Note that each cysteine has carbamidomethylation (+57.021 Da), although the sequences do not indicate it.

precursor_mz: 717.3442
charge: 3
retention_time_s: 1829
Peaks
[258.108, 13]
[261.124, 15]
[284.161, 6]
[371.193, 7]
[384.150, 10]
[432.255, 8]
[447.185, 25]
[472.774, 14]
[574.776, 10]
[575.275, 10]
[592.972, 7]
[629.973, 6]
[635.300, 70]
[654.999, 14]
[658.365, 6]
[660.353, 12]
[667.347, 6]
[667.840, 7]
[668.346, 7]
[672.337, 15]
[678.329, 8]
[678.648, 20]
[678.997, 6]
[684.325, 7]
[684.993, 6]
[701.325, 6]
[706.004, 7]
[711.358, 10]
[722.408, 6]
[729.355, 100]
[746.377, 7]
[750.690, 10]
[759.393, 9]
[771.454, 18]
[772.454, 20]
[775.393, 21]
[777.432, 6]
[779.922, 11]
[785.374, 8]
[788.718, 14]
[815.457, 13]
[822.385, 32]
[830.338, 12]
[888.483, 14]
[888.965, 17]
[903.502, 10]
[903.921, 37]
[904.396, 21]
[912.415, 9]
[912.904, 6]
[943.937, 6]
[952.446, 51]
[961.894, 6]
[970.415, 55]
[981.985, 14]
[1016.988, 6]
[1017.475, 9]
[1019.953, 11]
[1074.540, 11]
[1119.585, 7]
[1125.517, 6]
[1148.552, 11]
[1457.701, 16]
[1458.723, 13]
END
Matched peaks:
432.255 y3 +KER
775.393 y6 +DLD
888.483 y7 +L
1457.701 y12
729.355 y12^2
822.385 y14^2 +GE
903.921 y15^2 +Y
952.446 y16^2 +P
635.300 y16^3
684.325 y17^3 +F
943.937 y16-17^2
1016.988 y17-18^2
1017.475 y17-17^2
384.150 PGND internal
447.185 PYGE internal
Call: VFPYGEPGNDWLDLDKER
Probability correct: 0.90
PTMs: none
Formula: C98H140N24O31
Precursor mass error: -0.4 ppm
Bonds covered: 8 of 17
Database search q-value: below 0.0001
Protein: histidine kinase (MXAN_3606, Q1D6C9)
Position in protein: 351-368
Protein's organism: Myxococcus xanthus
Measured neutral mass: 2149.011 Da
Stretches of unproven order: G5-E6, P7-W11, D13-D15, K16-R18

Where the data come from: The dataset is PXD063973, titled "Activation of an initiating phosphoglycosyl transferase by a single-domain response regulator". Organism of origin: Myxococcus xanthus DK 1622. The sample: strain: DK1622 background; material: cells. Digest: trypsin. The measurements used Orbitrap Exploris 480 as the mass spectrometer and HCD for fragmentation.